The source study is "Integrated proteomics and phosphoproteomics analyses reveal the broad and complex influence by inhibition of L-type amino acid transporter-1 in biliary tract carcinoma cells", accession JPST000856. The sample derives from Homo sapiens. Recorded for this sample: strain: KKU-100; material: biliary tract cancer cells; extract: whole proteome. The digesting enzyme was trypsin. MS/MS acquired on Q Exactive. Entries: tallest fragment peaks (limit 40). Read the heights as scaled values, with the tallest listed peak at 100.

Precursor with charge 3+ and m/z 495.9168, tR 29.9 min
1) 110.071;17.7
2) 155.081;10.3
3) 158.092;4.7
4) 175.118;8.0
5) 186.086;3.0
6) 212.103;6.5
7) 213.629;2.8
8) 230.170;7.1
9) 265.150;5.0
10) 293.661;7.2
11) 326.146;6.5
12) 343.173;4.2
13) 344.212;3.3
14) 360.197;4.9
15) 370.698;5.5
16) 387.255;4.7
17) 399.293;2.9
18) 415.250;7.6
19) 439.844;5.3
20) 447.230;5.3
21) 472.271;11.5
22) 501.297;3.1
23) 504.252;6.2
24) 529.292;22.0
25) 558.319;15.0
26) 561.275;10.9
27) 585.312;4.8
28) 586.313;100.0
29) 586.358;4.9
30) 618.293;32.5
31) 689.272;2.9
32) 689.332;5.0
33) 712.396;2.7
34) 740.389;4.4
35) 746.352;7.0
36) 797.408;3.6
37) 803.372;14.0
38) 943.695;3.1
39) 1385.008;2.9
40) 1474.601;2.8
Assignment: [TMT6plex]-GGAGGGPGGAGGGSGQR
Estimated confidence: 99%
Modifications: a TMT 6/10/11-plex tag on the N-terminus; Calculated mass: 1484.7283 Da; Error: +0.2 ppm; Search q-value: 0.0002; Source protein: Phosphofurin acidic cluster sorting protein 1 (PACS1, Q6VY07); Protein positions: 5-21; Organism: Homo sapiens; Precursor neutral mass: 1484.729 Da; Residues the ladder does not order: G1-G2, G15-Q16
Assignments:
1) 110.071;17.7 [n/a]
2) 155.081;10.3 [internal GP]
3) 158.092;4.7 [y1-NH3]
4) 175.118;8.0 [y1]
5) 186.086;3.0 [internal GQ]
6) 212.103;6.5 [internal GGP]
7) 213.629;2.8 [n/a]
8) 230.170;7.1 [cleaved tag]
9) 265.150;5.0 [n/a]
10) 293.661;7.2 [n/a]
11) 326.146;6.5 [n/a]
12) 343.173;4.2 [y3-NH3]
13) 344.212;3.3 [b2]
14) 360.197;4.9 [y3]
15) 370.698;5.5 [n/a]
16) 387.255;4.7 [a3]
17) 399.293;2.9 [n/a]
18) 415.250;7.6 [b3]
19) 439.844;5.3 [n/a]
20) 447.230;5.3 [y4]
21) 472.271;11.5 [b4]
22) 501.297;3.1 [a5]
23) 504.252;6.2 [y5]
24) 529.292;22.0 [b5]
25) 558.319;15.0 [a6]
26) 561.275;10.9 [y6]
27) 585.312;4.8 [n/a]
28) 586.313;100.0 [b6]
29) 586.358;4.9 [n/a]
30) 618.293;32.5 [y7]
31) 689.272;2.9 [n/a]
32) 689.332;5.0 [y8]
33) 712.396;2.7 [a8]
34) 740.389;4.4 [b8]
35) 746.352;7.0 [y9]
36) 797.408;3.6 [b9]
37) 803.372;14.0 [y10]
38) 943.695;3.1 [n/a]
39) 1385.008;2.9 [n/a]
40) 1474.601;2.8 [n/a]